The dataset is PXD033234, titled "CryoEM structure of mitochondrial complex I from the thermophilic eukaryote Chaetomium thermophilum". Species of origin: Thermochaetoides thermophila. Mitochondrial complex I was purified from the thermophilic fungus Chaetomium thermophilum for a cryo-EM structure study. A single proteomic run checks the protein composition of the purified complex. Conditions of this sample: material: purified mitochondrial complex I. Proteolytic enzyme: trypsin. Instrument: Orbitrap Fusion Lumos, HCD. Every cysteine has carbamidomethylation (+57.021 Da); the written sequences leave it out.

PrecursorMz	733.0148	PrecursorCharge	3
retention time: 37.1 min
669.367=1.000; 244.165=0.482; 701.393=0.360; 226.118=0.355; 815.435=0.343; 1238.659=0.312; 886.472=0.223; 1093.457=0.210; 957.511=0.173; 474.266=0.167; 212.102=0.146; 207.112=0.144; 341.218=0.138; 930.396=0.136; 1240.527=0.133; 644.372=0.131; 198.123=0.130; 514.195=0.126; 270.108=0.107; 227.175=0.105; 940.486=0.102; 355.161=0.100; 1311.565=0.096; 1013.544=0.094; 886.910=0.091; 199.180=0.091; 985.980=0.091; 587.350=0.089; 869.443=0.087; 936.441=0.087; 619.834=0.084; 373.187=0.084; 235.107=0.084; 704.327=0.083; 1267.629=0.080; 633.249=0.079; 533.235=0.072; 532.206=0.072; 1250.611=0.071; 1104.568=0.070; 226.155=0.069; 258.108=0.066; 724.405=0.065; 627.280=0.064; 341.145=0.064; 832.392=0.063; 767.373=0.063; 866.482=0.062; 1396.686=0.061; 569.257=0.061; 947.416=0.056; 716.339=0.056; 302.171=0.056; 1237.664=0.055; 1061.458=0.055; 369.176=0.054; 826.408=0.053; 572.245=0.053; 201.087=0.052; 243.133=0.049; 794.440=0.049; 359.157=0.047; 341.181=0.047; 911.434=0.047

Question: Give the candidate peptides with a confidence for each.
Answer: ASAEAYAHEYFAANGGIEVAR, high, 99%

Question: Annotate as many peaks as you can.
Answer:
y(4)	474.27
y(5)	587.35
y(6)	644.37
y(7)	701.39
y(8)	815.44
y(9)	886.47
y(10)	957.51
y(11)	1104.57
y(13)	1396.69
y(14) 2+	767.37
b(4)	359.16
b(9)	930.40
b(10)	1093.46
b(11)	1240.53
b(12)	1311.57
y(9)-NH3	869.44
y(10)-NH3	940.49
y(12)-NH3	1250.61
y(17)-NH3 2+	911.43
b(3)-H2O	212.10
b(4)-H2O	341.15

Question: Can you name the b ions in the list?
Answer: b4, b9, b10, b11 and b12.

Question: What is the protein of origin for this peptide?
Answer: Maintenance of telomere capping protein 1 (CTHT_0074470, G0SI47, Chaetomium thermophilum), residues 305 to 325.

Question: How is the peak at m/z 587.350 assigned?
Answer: m/z 587.350 is labelled y(5), which refers to the last 5 residues (IEVAR), charge 1+.

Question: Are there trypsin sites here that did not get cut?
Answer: Zero missed sites.